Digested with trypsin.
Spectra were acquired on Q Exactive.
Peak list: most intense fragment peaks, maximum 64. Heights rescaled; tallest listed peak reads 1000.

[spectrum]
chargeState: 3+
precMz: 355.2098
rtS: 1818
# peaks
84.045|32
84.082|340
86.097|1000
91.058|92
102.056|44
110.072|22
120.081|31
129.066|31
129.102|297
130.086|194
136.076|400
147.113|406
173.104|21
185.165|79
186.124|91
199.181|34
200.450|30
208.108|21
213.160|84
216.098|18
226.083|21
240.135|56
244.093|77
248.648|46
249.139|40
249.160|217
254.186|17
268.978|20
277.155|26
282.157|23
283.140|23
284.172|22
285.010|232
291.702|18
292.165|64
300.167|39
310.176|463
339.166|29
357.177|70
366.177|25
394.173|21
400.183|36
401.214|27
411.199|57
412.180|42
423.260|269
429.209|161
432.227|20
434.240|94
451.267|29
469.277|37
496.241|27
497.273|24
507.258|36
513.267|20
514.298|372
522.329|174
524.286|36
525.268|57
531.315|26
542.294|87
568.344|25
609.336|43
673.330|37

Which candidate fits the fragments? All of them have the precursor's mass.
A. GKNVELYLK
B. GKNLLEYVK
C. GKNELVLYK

C fits best. The matched b and y ions number 4 for A, 3 for B and 8 for C.

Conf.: 99%
Ions assigned: 84.045 is Imm-E-H2O, 84.082 is Imm-K-NH3, 86.097 is Imm-L/I, 102.056 is Imm-E, 129.102 is y1-H2O, 130.086 is y1-NH3, 136.076 is Imm-Y, 147.113 is y1, 185.165 is int(LV-CO), 186.124 is b2, 213.160 is int(LV), 216.098 is int(NE-CO), 226.083 is int(NE-H2O), 244.093 is int(NE), 249.160 is int(LY-CO), 277.155 is int(LY), 282.157 is b3-H2O, 283.140 is b3-NH3, 292.165 is y2-H2O, 300.167 is b3, 310.176 is y2, 339.166 is int(NEL-H2O), 357.177 is int(NEL), 401.214 is a4, 411.199 is b4-H2O, 412.180 is b4-NH3, 423.260 is y3, 429.209 is b4, 514.298 is a5, 522.329 is y4, 524.286 is b5-H2O, 525.268 is b5-NH3, 542.294 is b5